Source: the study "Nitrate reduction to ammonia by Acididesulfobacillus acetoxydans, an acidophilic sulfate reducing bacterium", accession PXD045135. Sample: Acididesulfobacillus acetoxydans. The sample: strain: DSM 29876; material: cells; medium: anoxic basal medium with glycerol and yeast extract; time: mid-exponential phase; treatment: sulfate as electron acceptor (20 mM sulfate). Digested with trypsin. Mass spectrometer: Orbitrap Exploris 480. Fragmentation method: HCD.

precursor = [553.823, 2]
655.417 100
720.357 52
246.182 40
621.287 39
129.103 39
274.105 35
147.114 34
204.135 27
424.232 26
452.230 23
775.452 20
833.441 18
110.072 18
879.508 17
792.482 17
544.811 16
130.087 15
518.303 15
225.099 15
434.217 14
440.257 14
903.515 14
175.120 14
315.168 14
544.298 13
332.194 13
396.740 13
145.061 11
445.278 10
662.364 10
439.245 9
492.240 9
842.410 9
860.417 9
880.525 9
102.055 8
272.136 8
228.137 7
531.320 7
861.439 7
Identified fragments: 147.114 is y1, 204.135 is y2, 332.194 is y3, 445.278 is y4, 655.417 is y6, 792.482 is y7, 396.740 is y7++, 879.508 is y8, 440.257 is y8++, 518.303 is y10++, 228.137 is b3, 315.168 is b4, 452.230 is b5, 662.364 is b7, 775.452 is b8, 903.515 is b9, 129.103 is y1-H2O, 130.087 is y1-NH3, 434.217 is b5-H2O, 424.232 is a5, 225.099 is int(SH), 110.072 is immonium H
Ranking: {"AGVSHPLLQGK": 0.99}
PTMs: none
Explained intensity: 60%
Bond coverage: 8 of 10
Source protein: Ornithine carbamoyltransferase (DEACI_0504, A0A8S0WEM8)
Organism: Acididesulfobacillus acetoxydans
Neutral mass: 1105.631 Da
Residues the ladder does not order: G2-V3, P6-L7
Probable second peptide in the scan: SGEIVEETSR (2+), giving 145.061 is b2, 175.120 is y1, 274.105 is b3, 492.240 is y4, 621.287 is y5, 720.357 is y6, 833.441 is y7